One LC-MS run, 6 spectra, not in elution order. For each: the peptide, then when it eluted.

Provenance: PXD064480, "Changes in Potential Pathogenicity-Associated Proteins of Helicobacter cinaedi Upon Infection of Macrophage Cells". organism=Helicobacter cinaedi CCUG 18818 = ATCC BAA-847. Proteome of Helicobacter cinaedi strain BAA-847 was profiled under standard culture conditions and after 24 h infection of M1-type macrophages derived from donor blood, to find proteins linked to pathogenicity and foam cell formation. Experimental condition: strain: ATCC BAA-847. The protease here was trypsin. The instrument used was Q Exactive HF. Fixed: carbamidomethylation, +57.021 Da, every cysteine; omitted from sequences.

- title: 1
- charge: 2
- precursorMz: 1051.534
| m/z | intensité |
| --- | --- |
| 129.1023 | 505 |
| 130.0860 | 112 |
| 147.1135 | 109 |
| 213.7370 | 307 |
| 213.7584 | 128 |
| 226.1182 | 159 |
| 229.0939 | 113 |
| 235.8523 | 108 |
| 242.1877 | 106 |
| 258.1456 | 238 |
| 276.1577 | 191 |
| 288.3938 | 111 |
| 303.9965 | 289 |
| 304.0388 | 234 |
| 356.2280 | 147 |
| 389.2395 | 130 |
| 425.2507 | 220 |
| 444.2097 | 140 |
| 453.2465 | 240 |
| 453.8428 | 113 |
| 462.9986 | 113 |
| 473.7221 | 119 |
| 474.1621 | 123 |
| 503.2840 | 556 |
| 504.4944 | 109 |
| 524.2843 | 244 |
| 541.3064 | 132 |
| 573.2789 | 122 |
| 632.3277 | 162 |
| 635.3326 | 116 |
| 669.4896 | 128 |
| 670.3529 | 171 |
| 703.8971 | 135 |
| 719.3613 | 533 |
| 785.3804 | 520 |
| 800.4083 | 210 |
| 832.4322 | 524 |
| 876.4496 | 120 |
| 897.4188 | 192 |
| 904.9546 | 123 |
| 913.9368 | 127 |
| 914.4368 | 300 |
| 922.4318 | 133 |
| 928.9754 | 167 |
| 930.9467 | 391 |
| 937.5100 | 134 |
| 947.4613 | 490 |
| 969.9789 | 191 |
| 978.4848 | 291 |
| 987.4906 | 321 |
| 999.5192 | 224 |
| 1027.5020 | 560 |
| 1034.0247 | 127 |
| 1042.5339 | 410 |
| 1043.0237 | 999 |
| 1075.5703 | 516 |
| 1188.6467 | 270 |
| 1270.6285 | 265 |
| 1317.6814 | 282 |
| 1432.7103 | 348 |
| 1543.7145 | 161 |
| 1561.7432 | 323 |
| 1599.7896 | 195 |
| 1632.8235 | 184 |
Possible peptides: {"KLNNAEDEIKDLSENLEK": 0.99}
Interpreted peaks: 147.1135 -> y1, 276.1577 -> y2, 389.2395 -> y3, 503.2840 -> y4, 632.3277 -> y5, 719.3613 -> y6, 832.4322 -> y7, 947.4613 -> y8, 1075.5703 -> y9, 1188.6467 -> y10, 1317.6814 -> y11, 1432.7103 -> y12, 1561.7432 -> y13, 1632.8235 -> y14, 930.9467 -> y16++, 987.4906 -> y17++, 242.1877 -> b2, 356.2280 -> b3, 541.3064 -> b5, 670.3529 -> b6, 785.3804 -> b7, 914.4368 -> b8, 1027.5020 -> b9, 1270.6285 -> b11, 1599.7896 -> b14, 800.4083 -> b14++, 978.4848 -> b17++, 129.1023 -> y1-H2O, 130.0860 -> y1-NH3, 258.1456 -> y2-H2O, 922.4318 -> y16-NH3++, 453.2465 -> b4-NH3, 524.2843 -> b5-NH3, 904.9546 -> b16-H2O++, 969.9789 -> b17-NH3++, 999.5192 -> a9, 1042.5339 -> parent-H2O++, 1043.0237 -> parent-NH3++, 229.0939 -> int(NN), 444.2097 -> int(LSEN)
Eluted at 87.4 min

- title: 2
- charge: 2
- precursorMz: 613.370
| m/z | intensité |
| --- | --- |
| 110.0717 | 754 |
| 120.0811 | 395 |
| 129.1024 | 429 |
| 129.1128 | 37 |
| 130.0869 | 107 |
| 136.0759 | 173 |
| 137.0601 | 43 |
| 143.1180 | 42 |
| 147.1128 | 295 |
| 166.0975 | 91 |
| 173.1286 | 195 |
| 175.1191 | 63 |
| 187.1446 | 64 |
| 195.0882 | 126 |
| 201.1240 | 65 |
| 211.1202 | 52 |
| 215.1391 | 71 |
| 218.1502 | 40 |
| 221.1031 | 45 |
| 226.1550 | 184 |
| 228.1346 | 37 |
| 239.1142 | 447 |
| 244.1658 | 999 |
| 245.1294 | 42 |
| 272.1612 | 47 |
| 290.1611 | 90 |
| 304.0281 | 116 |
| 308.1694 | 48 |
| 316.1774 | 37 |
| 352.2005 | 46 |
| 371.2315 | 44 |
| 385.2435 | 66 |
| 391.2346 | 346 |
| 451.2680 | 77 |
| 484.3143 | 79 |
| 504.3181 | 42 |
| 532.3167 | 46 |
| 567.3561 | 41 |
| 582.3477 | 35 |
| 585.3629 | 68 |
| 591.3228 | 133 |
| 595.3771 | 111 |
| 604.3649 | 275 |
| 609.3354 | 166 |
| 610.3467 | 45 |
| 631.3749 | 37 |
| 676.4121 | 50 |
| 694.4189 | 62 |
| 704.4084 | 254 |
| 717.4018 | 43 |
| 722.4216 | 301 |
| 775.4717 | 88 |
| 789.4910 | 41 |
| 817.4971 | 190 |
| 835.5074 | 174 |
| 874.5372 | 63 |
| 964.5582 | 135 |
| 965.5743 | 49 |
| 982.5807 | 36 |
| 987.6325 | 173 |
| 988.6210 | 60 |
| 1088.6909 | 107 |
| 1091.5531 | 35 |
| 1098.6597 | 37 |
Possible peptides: {"HTLVSALIFPK": 0.99}
Interpreted peaks: 147.1128 -> y1, 244.1658 -> y2, 391.2346 -> y3, 504.3181 -> y4, 775.4717 -> y7, 874.5372 -> y8, 987.6325 -> y9, 239.1142 -> b2, 352.2005 -> b3, 451.2680 -> b4, 609.3354 -> b6, 722.4216 -> b7, 835.5074 -> b8, 982.5807 -> b9, 129.1024 -> y1-H2O, 130.0869 -> y1-NH3, 226.1550 -> y2-H2O, 221.1031 -> b2-H2O, 591.3228 -> b6-H2O, 704.4084 -> b7-H2O, 817.4971 -> b8-H2O, 964.5582 -> b9-H2O, 211.1202 -> a2, 604.3649 -> parent-H2O++, 187.1446 -> int(TL-CO), 215.1391 -> int(TL), 245.1294 -> int(FP), 272.1612 -> int(SAL), 371.2315 -> int(LVSA), 385.2435 -> int(SALI), 110.0717 -> Imm-H, 120.0811 -> Imm-F
Eluted at 92.9 min

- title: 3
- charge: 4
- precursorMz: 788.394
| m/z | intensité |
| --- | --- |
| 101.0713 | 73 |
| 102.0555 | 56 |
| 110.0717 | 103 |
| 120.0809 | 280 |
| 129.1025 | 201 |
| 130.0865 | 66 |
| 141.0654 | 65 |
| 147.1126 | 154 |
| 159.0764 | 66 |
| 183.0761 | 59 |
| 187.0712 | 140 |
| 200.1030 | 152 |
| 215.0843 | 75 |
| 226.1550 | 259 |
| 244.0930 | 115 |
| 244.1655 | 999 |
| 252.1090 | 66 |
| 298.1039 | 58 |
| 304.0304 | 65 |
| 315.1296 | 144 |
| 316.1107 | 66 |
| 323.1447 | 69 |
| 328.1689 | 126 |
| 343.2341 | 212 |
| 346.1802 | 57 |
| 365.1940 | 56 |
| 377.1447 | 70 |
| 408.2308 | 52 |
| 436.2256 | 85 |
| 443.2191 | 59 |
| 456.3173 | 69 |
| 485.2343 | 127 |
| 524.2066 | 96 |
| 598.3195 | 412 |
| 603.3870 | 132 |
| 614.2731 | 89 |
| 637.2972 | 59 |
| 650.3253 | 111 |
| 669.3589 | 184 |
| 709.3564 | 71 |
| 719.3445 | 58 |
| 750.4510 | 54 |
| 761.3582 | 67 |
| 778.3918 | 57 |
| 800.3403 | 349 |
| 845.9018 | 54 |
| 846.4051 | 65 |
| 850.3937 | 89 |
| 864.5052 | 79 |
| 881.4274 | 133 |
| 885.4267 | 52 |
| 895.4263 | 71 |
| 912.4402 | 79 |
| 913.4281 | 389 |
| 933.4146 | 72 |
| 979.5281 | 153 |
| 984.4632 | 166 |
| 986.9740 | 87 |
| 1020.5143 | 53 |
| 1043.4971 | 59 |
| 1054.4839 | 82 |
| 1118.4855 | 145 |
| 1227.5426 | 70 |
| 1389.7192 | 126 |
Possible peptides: {"ADEPKDSGIAQDVLNHAPNAQDNFFIVPK": 0.99}
Interpreted peaks: 147.1126 -> y1, 244.1655 -> y2, 343.2341 -> y3, 456.3173 -> y4, 603.3870 -> y5, 750.4510 -> y6, 864.5052 -> y7, 979.5281 -> y8, 1389.7192 -> y12, 187.0712 -> b2, 316.1107 -> b3, 800.3403 -> b8, 913.4281 -> b9, 984.4632 -> b10, 1227.5426 -> b12, 614.2731 -> b12++, 845.9018 -> b16++, 881.4274 -> b17++, 986.9740 -> b19++, 129.1025 -> y1-H2O, 130.0865 -> y1-NH3, 226.1550 -> y2-H2O, 298.1039 -> b3-H2O, 895.4263 -> b9-H2O, 159.0764 -> a2, 885.4267 -> a9, 200.1030 -> int(AQ), 244.0930 -> int(QD), 252.1090 -> int(NH), 315.1296 -> int(AQD), 323.1447 -> int(NHA), 365.1940 -> int(LNH), 377.1447 -> int(DNF), 408.2308 -> int(FFI), 485.2343 -> int(PKDSG), 598.3195 -> int(PKDSGI), 101.0713 -> Imm-Q, 102.0555 -> Imm-E, 110.0717 -> Imm-H, 120.0809 -> Imm-F, 846.4051 -> b16++ 13C
Eluted at 110.9 min

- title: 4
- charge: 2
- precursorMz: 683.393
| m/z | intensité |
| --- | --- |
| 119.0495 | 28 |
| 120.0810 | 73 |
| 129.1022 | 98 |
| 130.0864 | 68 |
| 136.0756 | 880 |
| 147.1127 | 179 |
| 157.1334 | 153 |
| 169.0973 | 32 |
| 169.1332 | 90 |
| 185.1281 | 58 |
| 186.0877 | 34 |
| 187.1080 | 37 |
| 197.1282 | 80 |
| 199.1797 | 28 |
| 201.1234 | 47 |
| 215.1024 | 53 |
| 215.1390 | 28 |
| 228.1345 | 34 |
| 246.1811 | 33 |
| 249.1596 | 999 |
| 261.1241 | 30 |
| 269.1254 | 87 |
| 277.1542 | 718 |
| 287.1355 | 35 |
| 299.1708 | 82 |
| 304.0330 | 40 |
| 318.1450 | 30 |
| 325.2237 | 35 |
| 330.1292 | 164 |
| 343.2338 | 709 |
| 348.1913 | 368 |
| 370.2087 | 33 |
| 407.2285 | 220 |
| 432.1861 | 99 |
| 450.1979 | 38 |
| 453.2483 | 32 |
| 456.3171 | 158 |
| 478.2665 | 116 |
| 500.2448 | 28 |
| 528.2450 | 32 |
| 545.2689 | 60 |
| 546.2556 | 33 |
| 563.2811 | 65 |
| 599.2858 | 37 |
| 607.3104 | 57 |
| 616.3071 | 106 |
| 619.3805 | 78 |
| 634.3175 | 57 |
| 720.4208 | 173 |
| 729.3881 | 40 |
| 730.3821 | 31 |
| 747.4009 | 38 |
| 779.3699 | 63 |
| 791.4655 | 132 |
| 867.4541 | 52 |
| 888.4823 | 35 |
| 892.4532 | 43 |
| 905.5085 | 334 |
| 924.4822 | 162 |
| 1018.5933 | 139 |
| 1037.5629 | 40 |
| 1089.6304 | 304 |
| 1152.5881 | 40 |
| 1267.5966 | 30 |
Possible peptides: {"YLAINATYLPVK": 0.99}
Interpreted peaks: 147.1127 -> y1, 246.1811 -> y2, 343.2338 -> y3, 456.3171 -> y4, 619.3805 -> y5, 791.4655 -> y7, 905.5085 -> y8, 1018.5933 -> y9, 1089.6304 -> y10, 277.1542 -> b2, 348.1913 -> b3, 747.4009 -> b7, 129.1022 -> y1-H2O, 130.0864 -> y1-NH3, 325.2237 -> y3-H2O, 888.4823 -> y8-NH3, 729.3881 -> b7-H2O, 730.3821 -> b7-NH3, 892.4532 -> b8-H2O, 249.1596 -> a2, 157.1334 -> int(LA-CO), 169.1332 -> int(PV-CO), 185.1281 -> int(LA), 186.0877 -> int(NA), 197.1282 -> int(PV), 228.1345 -> int(IN), 269.1254 -> int(NAT-H2O), 287.1355 -> int(NAT), 299.1708 -> int(AIN), 370.2087 -> int(AINA), 450.1979 -> int(NATY), 136.0756 -> Imm-Y
Eluted at 103.2 min

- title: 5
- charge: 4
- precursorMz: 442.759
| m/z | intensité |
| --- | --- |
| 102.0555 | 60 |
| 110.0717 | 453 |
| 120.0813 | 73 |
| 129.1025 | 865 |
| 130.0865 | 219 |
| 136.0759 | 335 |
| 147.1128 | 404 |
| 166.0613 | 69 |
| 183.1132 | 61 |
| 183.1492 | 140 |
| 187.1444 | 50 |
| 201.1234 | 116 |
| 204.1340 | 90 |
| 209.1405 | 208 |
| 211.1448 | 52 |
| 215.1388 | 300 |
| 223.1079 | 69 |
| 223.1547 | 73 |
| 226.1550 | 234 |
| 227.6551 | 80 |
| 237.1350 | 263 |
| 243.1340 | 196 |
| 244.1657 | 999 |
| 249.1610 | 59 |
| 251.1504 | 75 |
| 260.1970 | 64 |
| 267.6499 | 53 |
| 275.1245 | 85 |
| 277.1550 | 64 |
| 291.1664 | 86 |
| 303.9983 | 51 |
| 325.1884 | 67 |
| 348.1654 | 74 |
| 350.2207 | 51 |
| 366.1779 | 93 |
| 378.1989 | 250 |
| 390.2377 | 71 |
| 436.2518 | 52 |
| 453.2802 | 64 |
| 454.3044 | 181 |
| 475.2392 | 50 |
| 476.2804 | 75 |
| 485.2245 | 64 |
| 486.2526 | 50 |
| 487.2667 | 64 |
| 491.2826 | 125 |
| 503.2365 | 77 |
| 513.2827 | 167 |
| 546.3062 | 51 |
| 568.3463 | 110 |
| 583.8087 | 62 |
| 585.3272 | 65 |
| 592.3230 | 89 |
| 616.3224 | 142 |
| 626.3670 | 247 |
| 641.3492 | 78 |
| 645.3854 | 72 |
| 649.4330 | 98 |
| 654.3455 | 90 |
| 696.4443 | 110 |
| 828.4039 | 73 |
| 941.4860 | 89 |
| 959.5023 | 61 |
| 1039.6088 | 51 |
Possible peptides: {"IEVHHIETIKNPLPK": 0.99}
Interpreted peaks: 147.1128 -> y1, 244.1657 -> y2, 454.3044 -> y4, 227.6551 -> y4++, 568.3463 -> y5, 696.4443 -> y6, 1039.6088 -> y9, 645.3854 -> y11++, 476.2804 -> y12+++, 243.1340 -> b2, 616.3224 -> b5, 959.5023 -> b8, 129.1025 -> y1-H2O, 130.0865 -> y1-NH3, 226.1550 -> y2-H2O, 941.4860 -> b8-H2O, 592.3230 -> b10-NH3++, 215.1388 -> a2, 183.1492 -> int(PL-CO), 209.1405 -> int(VH-CO), 211.1448 -> int(PL), 223.1547 -> int(HI-CO), 237.1350 -> int(VH), 251.1504 -> int(HI), 275.1245 -> int(HH), 325.1884 -> int(NPL), 348.1654 -> int(EVH-H2O), 366.1779 -> int(EVH), 453.2802 -> int(IKNP), 503.2365 -> int(EVHH), 102.0555 -> Imm-E, 110.0717 -> Imm-H
Another precursor seems to contribute: DKIEVSYISSGK, 3+, precursor 442.57. Ions: 204.1340 -> y2, 291.1664 -> y3, 378.1989 -> y4, 491.2826 -> y5, 585.3272 -> b5, 654.3455 -> y6
Eluted at 55.3 min

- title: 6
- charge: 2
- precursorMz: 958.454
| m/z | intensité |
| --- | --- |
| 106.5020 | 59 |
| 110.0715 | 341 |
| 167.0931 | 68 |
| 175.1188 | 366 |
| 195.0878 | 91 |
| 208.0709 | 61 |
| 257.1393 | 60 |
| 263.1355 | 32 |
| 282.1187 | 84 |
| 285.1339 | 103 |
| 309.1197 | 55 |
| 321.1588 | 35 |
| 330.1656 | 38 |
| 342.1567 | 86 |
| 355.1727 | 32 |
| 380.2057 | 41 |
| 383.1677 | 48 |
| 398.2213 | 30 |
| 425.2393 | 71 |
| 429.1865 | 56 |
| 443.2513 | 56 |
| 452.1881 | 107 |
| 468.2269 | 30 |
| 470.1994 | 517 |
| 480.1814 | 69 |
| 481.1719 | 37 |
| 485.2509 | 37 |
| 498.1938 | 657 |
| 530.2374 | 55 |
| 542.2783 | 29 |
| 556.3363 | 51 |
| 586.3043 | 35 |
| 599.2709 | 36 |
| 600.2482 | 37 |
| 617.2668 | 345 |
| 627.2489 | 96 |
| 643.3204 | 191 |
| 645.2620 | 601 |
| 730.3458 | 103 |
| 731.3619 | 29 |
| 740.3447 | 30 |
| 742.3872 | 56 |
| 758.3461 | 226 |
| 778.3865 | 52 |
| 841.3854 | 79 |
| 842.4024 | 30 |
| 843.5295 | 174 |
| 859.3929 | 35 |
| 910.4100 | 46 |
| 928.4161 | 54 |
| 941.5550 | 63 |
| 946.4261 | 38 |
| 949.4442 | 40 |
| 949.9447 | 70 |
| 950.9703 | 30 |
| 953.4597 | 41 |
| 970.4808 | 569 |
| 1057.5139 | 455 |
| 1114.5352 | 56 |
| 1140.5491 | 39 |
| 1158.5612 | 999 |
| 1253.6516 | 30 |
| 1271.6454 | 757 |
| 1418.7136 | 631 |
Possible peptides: {"DTSGHFITSPMVGTFYR": 0.99}
Interpreted peaks: 175.1188 -> y1, 485.2509 -> y3, 643.3204 -> y5, 742.3872 -> y6, 970.4808 -> y8, 1057.5139 -> y9, 1158.5612 -> y10, 1271.6454 -> y11, 1418.7136 -> y12, 778.3865 -> y13++, 498.1938 -> b5, 645.2620 -> b6, 758.3461 -> b7, 859.3929 -> b8, 946.4261 -> b9, 321.1588 -> y2-NH3, 468.2269 -> y3-NH3, 953.4597 -> y8-NH3, 1140.5491 -> y10-H2O, 480.1814 -> b5-H2O, 627.2489 -> b6-H2O, 841.3854 -> b8-H2O, 928.4161 -> b9-H2O, 470.1994 -> a5, 617.2668 -> a6, 949.4442 -> parent-H2O++, 949.9447 -> parent-NH3++, 167.0931 -> int(GH-CO), 195.0878 -> int(GH), 257.1393 -> int(HF-CO), 282.1187 -> int(SGH), 285.1339 -> int(HF), 342.1567 -> int(GHF), 383.1677 -> int(TSGH), 398.2213 -> int(HFI), 429.1865 -> int(SGHF), 110.0715 -> Imm-H
Eluted at 101.6 min